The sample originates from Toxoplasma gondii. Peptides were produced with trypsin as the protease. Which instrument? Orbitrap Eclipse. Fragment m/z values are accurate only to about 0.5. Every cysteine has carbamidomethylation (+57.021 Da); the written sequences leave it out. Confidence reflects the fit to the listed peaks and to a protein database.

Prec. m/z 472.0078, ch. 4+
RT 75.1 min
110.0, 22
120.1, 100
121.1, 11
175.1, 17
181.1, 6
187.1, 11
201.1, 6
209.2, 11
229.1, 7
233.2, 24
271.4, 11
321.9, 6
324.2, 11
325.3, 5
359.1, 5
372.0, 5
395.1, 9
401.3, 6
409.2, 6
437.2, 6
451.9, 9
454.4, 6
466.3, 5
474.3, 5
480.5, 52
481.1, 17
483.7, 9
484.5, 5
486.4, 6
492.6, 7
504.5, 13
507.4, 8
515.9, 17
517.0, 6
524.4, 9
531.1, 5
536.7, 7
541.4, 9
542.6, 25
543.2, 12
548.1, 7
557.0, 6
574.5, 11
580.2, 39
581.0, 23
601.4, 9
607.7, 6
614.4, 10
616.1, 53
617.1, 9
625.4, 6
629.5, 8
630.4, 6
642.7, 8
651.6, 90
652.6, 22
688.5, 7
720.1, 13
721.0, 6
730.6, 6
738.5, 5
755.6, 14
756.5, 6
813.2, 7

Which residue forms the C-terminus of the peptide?
R, that is, arginine.

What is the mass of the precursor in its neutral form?
Take the m/z, subtract 1.00728, multiply what remains by 4, and you get 1884.002 Da.

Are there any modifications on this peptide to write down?
None.

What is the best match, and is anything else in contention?
FLDAHAAEQFLTPLRR (0.99)

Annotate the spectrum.
imm. H: 110.0
imm. F: 120.1
y_1: 175.1
a_2: 233.2
y_4²⁺: 271.4
y_7²⁺: 451.9
y_12³⁺: 480.5
y_8²⁺: 515.9
y_4-NH3: 524.4
y_4: 541.4
y_14³⁺: 542.6
y_9²⁺ or y_15³⁺: 580.2
y_10²⁺: 616.1
y_5-NH3: 625.4
y_11²⁺: 651.6
y_12²⁺: 720.1
y_6-NH3: 738.5
y_6 or y_13²⁺: 755.6
y_14²⁺: 813.2

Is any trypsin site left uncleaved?
The enzyme failed to cut after R15, giving a count of 1.

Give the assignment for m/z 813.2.
At m/z 813.2: y_14²⁺, corresponding to the last 14 residues (DAHAAEQFLTPLRR), charge 2+.

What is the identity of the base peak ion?
The signal at m/z 120.1 corresponds to imm. F, namely the immonium ion of phenylalanine.